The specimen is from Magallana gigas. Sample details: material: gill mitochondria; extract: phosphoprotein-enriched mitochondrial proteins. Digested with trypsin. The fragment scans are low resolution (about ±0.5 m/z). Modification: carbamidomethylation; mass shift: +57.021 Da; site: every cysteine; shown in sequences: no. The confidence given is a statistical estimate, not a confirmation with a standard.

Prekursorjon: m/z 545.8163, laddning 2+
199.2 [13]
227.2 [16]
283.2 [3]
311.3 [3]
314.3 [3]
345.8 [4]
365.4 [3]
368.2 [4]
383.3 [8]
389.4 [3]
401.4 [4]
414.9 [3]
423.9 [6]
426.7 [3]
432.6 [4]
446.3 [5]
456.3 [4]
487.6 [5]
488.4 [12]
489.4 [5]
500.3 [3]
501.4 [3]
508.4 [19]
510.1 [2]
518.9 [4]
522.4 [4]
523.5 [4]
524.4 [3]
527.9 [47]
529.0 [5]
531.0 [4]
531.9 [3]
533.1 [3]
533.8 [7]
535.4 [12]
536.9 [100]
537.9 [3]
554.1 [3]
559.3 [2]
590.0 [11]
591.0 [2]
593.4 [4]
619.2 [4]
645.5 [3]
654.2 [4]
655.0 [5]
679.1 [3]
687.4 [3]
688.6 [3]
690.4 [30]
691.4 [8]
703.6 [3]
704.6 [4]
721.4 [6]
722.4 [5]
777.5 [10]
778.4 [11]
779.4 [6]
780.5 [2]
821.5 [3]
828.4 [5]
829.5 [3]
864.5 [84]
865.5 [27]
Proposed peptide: LLSSPFGTLR, 0.99
Calculated mass: 1089.6182 Da
Precursor error: -0.2 ppm
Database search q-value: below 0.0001
Fragment ions:
199.2 [13] [a2]
227.2 [16] [b2]
283.2 [3] [unassigned]
311.3 [3] [unassigned]
314.3 [3] [b3]
345.8 [4] [unassigned]
365.4 [3] [unassigned]
368.2 [4] [unassigned]
383.3 [8] [b4-H2O]
389.4 [3] [unassigned]
401.4 [4] [unassigned]
414.9 [3] [unassigned]
423.9 [6] [unassigned]
426.7 [3] [unassigned]
432.6 [4] [unassigned]
446.3 [5] [y4]
456.3 [4] [unassigned]
487.6 [5] [unassigned]
488.4 [12] [unassigned]
489.4 [5] [unassigned]
500.3 [3] [unassigned]
501.4 [3] [unassigned]
508.4 [19] [unassigned]
510.1 [2] [unassigned]
518.9 [4] [unassigned]
522.4 [4] [unassigned]
523.5 [4] [unassigned]
524.4 [3] [unassigned]
527.9 [47] [unassigned]
529.0 [5] [unassigned]
531.0 [4] [unassigned]
531.9 [3] [unassigned]
533.1 [3] [unassigned]
533.8 [7] [unassigned]
535.4 [12] [unassigned]
536.9 [100] [precursor-H2O++]
537.9 [3] [unassigned]
554.1 [3] [unassigned]
559.3 [2] [unassigned]
590.0 [11] [unassigned]
591.0 [2] [unassigned]
593.4 [4] [y5]
619.2 [4] [unassigned]
645.5 [3] [b6]
654.2 [4] [unassigned]
655.0 [5] [unassigned]
679.1 [3] [unassigned]
687.4 [3] [unassigned]
688.6 [3] [unassigned]
690.4 [30] [y6]
691.4 [8] [y6 M+1]
703.6 [3] [unassigned]
704.6 [4] [unassigned]
721.4 [6] [unassigned]
722.4 [5] [unassigned]
777.5 [10] [y7]
778.4 [11] [unassigned]
779.4 [6] [unassigned]
780.5 [2] [unassigned]
821.5 [3] [unassigned]
828.4 [5] [unassigned]
829.5 [3] [unassigned]
864.5 [84] [y8]
865.5 [27] [y8 M+1]